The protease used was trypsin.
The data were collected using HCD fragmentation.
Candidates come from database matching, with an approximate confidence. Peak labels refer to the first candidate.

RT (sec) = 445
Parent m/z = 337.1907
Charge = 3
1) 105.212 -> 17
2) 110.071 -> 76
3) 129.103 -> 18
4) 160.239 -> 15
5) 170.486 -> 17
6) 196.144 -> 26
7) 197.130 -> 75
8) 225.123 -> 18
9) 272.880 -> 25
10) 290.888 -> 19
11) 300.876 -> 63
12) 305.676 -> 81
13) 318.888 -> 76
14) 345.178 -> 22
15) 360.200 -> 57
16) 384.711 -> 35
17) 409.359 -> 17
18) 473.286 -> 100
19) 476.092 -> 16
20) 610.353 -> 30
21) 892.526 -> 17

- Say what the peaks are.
  y3 +NAR	360.20
y4 +L	473.29
y5++ +H	305.68
y7++ +GT	384.71
b2-NH3	225.12
immonium H	110.07

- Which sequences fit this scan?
  QLGTHLNAR, 0.99

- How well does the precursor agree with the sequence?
  Calculated m/z: 337.1894; error: +3.8 ppm.

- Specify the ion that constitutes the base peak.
  m/z 473.286: y4, the last 4 residues (LNAR), charge 1+.

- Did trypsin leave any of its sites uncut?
  No.